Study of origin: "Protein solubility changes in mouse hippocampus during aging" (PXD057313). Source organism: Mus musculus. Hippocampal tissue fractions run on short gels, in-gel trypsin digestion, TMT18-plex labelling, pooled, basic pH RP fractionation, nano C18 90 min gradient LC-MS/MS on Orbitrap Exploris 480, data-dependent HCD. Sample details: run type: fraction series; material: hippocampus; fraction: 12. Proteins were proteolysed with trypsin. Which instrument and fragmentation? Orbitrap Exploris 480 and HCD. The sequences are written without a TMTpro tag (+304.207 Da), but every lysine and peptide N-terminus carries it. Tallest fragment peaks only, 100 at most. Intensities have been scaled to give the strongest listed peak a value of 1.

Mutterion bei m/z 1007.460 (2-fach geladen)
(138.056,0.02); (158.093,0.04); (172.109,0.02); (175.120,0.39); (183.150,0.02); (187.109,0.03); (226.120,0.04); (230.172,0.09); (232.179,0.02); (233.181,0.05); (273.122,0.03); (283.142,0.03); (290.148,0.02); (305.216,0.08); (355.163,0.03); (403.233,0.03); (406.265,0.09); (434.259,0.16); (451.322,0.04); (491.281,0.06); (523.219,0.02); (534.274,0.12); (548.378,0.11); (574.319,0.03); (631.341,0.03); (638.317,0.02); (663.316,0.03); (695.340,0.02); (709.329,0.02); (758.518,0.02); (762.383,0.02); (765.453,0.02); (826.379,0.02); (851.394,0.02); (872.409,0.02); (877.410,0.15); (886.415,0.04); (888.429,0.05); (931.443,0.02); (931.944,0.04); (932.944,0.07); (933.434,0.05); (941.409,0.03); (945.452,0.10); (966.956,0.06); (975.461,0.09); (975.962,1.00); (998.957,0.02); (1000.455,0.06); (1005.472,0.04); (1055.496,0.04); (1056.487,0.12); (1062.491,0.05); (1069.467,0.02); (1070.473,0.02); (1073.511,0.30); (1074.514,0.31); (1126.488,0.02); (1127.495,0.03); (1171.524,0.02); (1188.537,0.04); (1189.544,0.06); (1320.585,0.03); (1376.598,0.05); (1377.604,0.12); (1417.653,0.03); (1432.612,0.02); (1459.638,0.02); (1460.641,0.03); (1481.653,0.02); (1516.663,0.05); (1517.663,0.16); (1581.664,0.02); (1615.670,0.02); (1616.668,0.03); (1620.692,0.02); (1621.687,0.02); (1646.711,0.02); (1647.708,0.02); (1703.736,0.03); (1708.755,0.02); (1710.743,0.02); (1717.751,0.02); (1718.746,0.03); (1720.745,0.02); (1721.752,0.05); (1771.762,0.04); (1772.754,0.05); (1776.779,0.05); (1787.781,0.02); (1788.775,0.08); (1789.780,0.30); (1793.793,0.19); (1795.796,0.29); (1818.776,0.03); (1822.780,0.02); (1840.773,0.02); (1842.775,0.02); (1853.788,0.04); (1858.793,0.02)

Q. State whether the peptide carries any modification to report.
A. Yes, it has oxidation on M3.

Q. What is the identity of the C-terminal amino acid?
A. Arginine, written R.

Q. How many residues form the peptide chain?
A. Number of residues: 15.

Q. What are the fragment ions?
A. 175.120 -> y1+, 290.148 -> y2+, 403.233 -> y3+, 534.274 -> y4+, 663.316 -> y5+, 888.429 -> y7+, 945.452 -> y8+, 1073.511 -> y9+, 1188.537 -> y10+, 1376.598 -> y12+, 434.259 -> b1+, 491.281 -> b2+, 638.317 -> b3+, 695.340 -> b4+, 826.379 -> b5+, 941.409 -> b6+, 1069.467 -> b7+, 1126.488 -> b8+, 158.093 -> y1-NH3+, 273.122 -> y2-NH3+, 1055.496 -> y9-H2O+, 1056.487 -> y9-NH3+, 1459.638 -> y13-CH4SO+, 1516.663 -> y14-CH4SO+, 574.319 -> b3-CH4SO+, 631.341 -> b4-CH4SO+, 762.383 -> b5-CH4SO+, 877.410 -> b6-CH4SO+, 1005.472 -> b7-CH4SO+, 1062.491 -> b8-CH4SO+, 1822.780 -> b14-NH3+, 406.265 -> a1+, 975.461 -> precursor-CH4SO++, 283.142 -> int QGP, 355.163 -> int PQE, 305.216 -> tag ion, 1070.473 -> b7+ M+1, 1074.514 -> y9+ M+1, 1189.544 -> y10+ M+1, 1460.641 -> y13-CH4SO+ M+1

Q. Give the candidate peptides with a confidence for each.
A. EGM[+15.9949]GMDQGPQEMIDR
Confidence in the match: 99%

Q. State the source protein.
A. MAP kinase-activating death domain protein (Madd, Q80U28), residues 1333 to 1347.

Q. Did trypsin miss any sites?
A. No missed sites.

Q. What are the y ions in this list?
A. y1, y2, y3, y4, y5, y7, y8, y9, y10 and y12.

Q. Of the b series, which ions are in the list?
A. b1, b2, b3, b4, b5, b6, b7 and b8.